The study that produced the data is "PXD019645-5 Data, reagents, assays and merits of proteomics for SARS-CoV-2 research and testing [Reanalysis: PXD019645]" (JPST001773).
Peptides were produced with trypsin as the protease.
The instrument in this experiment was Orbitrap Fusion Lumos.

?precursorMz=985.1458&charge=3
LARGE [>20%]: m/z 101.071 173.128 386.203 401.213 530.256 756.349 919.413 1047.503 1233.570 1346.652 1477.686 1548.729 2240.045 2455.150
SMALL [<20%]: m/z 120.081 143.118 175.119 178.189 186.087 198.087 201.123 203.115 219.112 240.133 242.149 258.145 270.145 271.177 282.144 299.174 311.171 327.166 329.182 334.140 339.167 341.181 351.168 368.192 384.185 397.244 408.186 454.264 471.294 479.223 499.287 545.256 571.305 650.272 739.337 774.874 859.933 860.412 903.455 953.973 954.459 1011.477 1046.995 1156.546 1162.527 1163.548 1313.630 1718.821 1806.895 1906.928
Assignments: 101.07 Q immonium; 120.08 F immonium; 173.13 a2; 175.12 y1; 186.09 internal-QG; 201.12 b2; 219.11 internal-AF; 240.13 internal-LGS-H2O; 242.15 internal-LQ; 258.15 internal-LGS; 311.17 b3-H2O; 329.18 b3; 334.14 internal-FAD; 368.19 b4-H2O; 384.19 y3-NH3; 386.20 b4; 401.21 y3; 471.29 a5; 499.29 b5; 530.26 y4; 739.34 y6-NH3; 756.35 y6; 774.87 y13^2+; 859.93 y15^2+; 903.46 y16^2+; 919.41 y7; 953.97 y17^2+; 1011.48 y18^2+; 1047.00 y19^2+; 1047.50 b11; 1162.53 y9; 1233.57 y10; 1346.65 y11; 1477.69 y12; 1548.73 y13; 1718.82 y15; 1906.93 b20; 2240.05 y20; 2455.15 y23
Peptide call: SLQGLGSAFADTSGIAMIADKYPEEPER (confidence 0.99)
Elemental formula: C128H201N33O45S
Precursor error: -0.7 ppm
Share of listed intensity explained: 82%
Cleavages seen: 21 of 27
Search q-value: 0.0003
Precursor neutral mass: 2952.416 Da
Order taken from the database: S1-L2, G6-A8, G14-I15, P23-E24, P26-E27